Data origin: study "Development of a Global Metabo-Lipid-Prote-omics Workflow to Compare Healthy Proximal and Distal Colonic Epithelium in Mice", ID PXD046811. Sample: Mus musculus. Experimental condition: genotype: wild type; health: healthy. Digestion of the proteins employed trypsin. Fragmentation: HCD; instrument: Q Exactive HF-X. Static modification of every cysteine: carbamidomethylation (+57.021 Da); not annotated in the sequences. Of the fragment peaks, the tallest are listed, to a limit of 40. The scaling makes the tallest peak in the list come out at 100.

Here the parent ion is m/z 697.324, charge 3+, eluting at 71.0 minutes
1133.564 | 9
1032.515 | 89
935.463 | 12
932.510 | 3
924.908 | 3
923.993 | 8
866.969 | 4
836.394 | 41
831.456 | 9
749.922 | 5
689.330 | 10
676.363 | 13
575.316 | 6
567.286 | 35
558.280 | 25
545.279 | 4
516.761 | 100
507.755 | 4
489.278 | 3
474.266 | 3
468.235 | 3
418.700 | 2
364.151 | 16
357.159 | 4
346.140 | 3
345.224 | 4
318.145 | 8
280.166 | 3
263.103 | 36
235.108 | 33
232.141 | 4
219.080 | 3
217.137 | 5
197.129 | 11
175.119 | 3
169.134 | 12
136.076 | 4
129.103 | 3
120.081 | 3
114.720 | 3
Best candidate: AAVWDAGHYTCEAINQAGR [tentative, 60%]
Measured neutral mass: 2088.950 Da
Peak identities:
232.141: y2
136.076: imm(Y)
545.279: y5
175.119: y1
924.908: y16 2+